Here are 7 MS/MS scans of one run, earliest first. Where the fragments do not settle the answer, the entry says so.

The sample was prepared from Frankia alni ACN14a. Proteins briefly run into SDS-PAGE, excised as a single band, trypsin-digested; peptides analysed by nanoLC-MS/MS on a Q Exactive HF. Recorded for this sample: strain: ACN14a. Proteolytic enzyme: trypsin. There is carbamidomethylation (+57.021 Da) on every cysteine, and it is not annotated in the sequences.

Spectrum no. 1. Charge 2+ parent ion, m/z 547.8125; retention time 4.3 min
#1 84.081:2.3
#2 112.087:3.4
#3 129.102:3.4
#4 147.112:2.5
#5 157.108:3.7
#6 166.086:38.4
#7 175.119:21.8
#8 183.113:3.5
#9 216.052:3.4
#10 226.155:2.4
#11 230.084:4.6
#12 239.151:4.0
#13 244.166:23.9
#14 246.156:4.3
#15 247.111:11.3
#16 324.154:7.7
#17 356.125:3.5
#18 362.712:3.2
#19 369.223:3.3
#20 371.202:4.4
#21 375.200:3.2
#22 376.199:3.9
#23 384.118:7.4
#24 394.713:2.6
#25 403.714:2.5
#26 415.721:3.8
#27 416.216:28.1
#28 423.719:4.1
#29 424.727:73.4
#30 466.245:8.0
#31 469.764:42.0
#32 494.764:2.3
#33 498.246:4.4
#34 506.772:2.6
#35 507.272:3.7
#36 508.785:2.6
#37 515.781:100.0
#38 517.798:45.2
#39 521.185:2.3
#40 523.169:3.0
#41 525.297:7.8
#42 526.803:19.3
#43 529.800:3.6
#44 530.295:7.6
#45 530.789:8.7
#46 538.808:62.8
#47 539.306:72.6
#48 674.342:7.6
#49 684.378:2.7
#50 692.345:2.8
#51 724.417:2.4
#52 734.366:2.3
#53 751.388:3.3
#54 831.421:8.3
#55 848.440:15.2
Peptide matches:
#1 VRDQARPPR: more likely than not, 75%
#2 anything else: less likely, 25%
Precursor neutral mass: 1093.610 Da
Marked peaks:
175.119  y1
369.223  y3
724.417  y6
362.712  y6^2+
371.202  b3
157.108  y1-H2O
239.151  b2-NH3
403.714  b7-NH3^2+
538.808  precursor-H2O^2+
112.087  immonium R-NH3
539.306  precursor-H2O^2+ iso1

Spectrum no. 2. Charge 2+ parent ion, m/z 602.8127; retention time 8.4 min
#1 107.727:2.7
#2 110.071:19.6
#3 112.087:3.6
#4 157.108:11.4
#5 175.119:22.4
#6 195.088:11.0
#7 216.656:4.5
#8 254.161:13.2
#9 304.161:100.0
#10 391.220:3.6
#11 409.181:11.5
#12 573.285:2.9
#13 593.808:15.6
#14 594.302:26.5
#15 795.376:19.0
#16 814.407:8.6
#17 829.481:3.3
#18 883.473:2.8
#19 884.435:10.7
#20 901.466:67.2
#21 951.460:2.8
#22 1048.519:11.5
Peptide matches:
#1 RPHPLQGDER: almost certain, 99%
Molecular formula: C50H81N19O16; Explained intensity: 85%; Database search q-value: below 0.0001; Protein match: Nucleotide-binding protein FRAAL4592 (FRAAL4592, Q0RH01); Taxon: Frankia alni; Precursor neutral mass: 1203.611 Da
Marked peaks:
175.119  y1
304.161  y2
814.407  y7
951.460  y8
1048.519  y9
254.161  b2
391.220  b3
901.466  b8
157.108  y1-H2O
884.435  b8-NH3
593.808  precursor-H2O^2+
594.302  precursor-NH3^2+
110.071  immonium H
112.087  immonium R-NH3

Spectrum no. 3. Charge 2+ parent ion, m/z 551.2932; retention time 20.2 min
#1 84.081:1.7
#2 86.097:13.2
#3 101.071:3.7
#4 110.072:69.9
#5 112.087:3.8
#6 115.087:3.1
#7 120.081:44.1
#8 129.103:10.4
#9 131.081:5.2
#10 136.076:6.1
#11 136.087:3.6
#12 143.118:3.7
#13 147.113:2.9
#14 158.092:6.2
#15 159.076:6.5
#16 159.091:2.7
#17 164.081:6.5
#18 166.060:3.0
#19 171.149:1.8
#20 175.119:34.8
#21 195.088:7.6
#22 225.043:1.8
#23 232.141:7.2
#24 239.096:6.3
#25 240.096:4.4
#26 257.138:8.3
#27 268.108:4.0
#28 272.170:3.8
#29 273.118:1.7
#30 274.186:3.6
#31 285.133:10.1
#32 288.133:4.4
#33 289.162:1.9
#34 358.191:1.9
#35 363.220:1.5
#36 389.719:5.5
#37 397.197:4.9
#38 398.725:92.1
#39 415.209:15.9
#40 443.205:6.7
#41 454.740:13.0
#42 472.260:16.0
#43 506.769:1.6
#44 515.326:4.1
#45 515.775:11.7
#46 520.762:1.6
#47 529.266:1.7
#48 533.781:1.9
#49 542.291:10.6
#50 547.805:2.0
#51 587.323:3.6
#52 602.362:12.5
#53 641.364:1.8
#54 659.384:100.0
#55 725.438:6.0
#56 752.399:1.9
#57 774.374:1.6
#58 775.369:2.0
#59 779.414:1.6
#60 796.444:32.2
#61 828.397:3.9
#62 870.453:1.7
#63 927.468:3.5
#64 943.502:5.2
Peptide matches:
#1 ASFHGSQLVR: almost certain, 99%
Molecular formula: C48H76N16O14; Explained intensity: 82%; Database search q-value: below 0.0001; Protein match: Pentapeptide repeat-containing protein (FRAAL2569, Q0RMN1); Taxon: Frankia alni; Precursor neutral mass: 1100.572 Da
Marked peaks:
175.119  y1
274.186  y2
515.326  y4
602.362  y5
659.384  y6
796.444  y7
398.725  y7^2+
943.502  y8
472.260  y8^2+
515.775  y9^2+
159.076  b2
443.205  b4
828.397  b8
927.468  b9
158.092  y1-NH3
641.364  y6-H2O
779.414  y7-NH3
389.719  y7-H2O^2+
506.769  y9-H2O^2+
288.133  b3-H2O
131.081  a2
415.209  a4
542.291  precursor-H2O^2+
195.088  int. HG
257.138  int. FH-CO
273.118  int. GSQ
285.133  int. FH
86.097  immonium L/I
101.071  immonium Q
110.072  immonium H
112.087  immonium R-NH3
120.081  immonium F

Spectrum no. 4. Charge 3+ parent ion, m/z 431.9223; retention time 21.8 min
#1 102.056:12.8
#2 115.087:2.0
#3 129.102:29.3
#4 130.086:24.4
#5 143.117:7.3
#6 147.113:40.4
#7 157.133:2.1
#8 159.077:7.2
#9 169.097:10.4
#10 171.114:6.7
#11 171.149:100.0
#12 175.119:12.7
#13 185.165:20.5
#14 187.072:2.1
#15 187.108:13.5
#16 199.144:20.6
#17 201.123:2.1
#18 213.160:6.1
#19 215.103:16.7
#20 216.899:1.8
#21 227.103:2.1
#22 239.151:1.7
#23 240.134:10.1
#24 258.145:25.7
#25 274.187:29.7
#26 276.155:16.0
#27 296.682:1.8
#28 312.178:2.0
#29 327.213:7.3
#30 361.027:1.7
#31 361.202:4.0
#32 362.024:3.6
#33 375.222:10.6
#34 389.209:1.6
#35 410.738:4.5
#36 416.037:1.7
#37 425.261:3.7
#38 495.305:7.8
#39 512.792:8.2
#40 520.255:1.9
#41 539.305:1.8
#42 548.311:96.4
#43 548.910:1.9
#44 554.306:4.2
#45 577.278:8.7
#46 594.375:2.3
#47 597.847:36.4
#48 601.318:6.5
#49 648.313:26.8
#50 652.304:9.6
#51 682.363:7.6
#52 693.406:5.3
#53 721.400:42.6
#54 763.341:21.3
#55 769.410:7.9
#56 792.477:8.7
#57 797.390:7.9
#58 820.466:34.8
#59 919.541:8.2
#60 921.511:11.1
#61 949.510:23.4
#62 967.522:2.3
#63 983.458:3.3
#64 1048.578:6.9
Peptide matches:
#1 VVAVRPAPEVEK: almost certain, 99%
Molecular formula: C58H100N16O17; Explained intensity: 55%; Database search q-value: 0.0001; Protein match: Band 7 domain-containing protein (FRAAL0512, Q0RTB4); Taxon: Frankia alni; Precursor neutral mass: 1292.745 Da
Marked peaks:
147.113  y1
276.155  y2
375.222  y3
601.318  y5
769.410  y7
512.792  y9^2+
548.311  y10^2+
597.847  y11^2+
199.144  b2
919.541  b9
129.102  y1-H2O
130.086  y1-NH3
258.145  y2-H2O
539.305  y10-H2O^2+
171.149  a2
143.117  int. VA-CO
169.097  int. PA
171.114  int. VA
227.103  int. PE
327.213  int. AVR
102.056  immonium E
Likely interfering peptide: LVTGEDGAELHR/3 at m/z 432.89, with y1 175.119, b2 213.160, y2 312.178, y3 425.261, y4 554.306, y6 682.363, y7 797.390, y9 983.458

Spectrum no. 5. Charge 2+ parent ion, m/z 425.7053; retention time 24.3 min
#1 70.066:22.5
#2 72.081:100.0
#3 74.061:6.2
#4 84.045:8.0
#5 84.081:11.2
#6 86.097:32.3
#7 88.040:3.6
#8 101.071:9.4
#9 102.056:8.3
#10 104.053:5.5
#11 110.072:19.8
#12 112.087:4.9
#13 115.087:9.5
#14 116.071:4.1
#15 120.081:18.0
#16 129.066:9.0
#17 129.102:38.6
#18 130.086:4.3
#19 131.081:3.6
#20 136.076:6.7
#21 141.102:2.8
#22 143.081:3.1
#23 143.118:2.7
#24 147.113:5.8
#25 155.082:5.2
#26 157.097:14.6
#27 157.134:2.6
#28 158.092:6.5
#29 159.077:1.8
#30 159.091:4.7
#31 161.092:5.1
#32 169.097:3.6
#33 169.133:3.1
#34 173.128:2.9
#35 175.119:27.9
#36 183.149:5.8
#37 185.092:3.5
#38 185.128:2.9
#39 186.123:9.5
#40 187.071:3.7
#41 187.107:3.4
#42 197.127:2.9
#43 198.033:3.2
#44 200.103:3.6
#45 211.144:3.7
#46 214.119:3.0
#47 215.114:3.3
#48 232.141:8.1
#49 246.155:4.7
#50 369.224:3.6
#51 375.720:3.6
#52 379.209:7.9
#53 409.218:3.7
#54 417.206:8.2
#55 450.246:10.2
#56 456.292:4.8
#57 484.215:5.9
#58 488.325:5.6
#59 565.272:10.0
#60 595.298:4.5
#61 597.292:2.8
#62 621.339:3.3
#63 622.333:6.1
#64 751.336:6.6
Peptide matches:
#1 VGEDAFGR: almost certain, 99%
Molecular formula: C36H55N11O13; Explained intensity: 50%; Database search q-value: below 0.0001; Protein match: Ribokinase (rbsK, Q0RIR1); Taxon: Frankia alni; Precursor neutral mass: 849.396 Da
Marked peaks:
175.119  y1
232.141  y2
379.209  y3
450.246  y4
565.272  y5
751.336  y7
157.097  b2
158.092  y1-NH3
215.114  y2-NH3
129.102  a2
159.077  int. GE-CO
187.071  int. GE
72.081  immonium V
84.045  immonium E-H2O
88.040  immonium D
102.056  immonium E
112.087  immonium R-NH3
120.081  immonium F

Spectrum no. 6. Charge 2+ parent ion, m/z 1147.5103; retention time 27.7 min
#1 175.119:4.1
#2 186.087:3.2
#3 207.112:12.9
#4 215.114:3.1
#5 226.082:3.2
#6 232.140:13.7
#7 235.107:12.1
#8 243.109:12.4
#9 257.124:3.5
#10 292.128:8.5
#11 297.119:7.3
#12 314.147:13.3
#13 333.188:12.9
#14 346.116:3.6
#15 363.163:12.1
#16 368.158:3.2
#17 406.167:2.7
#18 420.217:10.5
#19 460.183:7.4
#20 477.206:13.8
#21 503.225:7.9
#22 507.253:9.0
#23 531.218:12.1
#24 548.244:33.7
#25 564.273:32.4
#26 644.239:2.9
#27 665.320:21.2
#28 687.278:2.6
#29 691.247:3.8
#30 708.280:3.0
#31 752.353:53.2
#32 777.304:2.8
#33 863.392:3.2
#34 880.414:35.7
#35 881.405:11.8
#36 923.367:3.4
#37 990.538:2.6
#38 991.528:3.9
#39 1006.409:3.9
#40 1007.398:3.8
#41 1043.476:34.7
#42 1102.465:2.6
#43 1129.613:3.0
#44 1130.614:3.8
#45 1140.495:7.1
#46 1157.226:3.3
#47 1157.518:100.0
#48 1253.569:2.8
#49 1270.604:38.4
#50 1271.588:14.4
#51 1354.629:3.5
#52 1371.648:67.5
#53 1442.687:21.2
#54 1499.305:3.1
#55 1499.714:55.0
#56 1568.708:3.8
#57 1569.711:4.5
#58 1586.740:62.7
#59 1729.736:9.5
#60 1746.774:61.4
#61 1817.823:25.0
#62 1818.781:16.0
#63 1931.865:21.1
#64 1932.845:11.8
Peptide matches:
#1 AYQNACSGATINYQSTGSSTGR: almost certain, 99%
Molecular formula: C92H144N30O37S; Explained intensity: 89%; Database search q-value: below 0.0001; Protein match: Phosphate-binding protein (pstS, Q0RBM6); Taxon: Frankia alni; Precursor neutral mass: 2293.006 Da
Marked peaks:
175.119  y1
232.140  y2
333.188  y3
420.217  y4
507.253  y5
564.273  y6
665.320  y7
752.353  y8
880.414  y9
1043.476  y10
1157.518  y11
1270.604  y12
1371.648  y13
1442.687  y14
1499.714  y15
1586.740  y16
1746.774  y17
1817.823  y18
1931.865  y19
235.107  b2
363.163  b3
477.206  b4
548.244  b5
708.280  b6
923.367  b9
215.114  y2-NH3
863.392  y9-NH3
1140.495  y11-NH3
1253.569  y12-NH3
1354.629  y13-NH3
1569.711  y16-NH3
1729.736  y17-NH3
460.183  b4-NH3
531.218  b5-NH3
691.247  b6-NH3
777.304  b7-H2O
1006.409  b10-H2O
1007.398  b10-NH3
207.112  a2
186.087  int. NA
243.109  int. QN
292.128  int. YQ
314.147  int. QNA
346.116  int. NAC

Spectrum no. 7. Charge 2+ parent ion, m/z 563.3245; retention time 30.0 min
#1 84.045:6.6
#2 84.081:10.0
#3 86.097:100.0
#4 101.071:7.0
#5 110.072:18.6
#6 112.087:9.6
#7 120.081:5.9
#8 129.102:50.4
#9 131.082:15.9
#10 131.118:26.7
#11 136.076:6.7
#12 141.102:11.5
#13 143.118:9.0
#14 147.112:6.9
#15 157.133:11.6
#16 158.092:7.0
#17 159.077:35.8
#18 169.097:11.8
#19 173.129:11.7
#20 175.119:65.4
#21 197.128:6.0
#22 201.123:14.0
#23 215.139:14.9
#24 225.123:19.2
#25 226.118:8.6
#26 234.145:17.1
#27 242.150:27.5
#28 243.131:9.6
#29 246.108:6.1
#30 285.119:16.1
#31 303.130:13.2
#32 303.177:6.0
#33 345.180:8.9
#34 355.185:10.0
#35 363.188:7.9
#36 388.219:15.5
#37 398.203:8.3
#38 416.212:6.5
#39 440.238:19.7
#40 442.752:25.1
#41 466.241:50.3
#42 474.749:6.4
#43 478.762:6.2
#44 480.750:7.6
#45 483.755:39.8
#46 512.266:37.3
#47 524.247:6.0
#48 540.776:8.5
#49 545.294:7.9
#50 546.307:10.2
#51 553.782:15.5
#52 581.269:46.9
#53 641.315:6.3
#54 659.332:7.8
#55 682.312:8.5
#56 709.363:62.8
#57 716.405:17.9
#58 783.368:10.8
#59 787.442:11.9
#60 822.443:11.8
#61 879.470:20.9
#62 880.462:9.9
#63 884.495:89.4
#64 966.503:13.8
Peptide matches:
#1 IQPAGLSVGQR: almost certain, 99%
Molecular formula: C48H84N16O15; Explained intensity: 33%; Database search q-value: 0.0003; Protein match: PNPLA domain-containing protein (FRAAL0064, Q0RUJ2); Taxon: Frankia alni; Precursor neutral mass: 1124.634 Da
Marked peaks:
175.119  y1
303.177  y2
716.405  y7
787.442  y8
884.495  y9
442.752  y9^2+
242.150  b2
158.092  y1-NH3
225.123  b2-NH3
226.118  int. PAG
84.045  immonium Q-NH3
86.097  immonium L/I
101.071  immonium Q
112.087  immonium R-NH3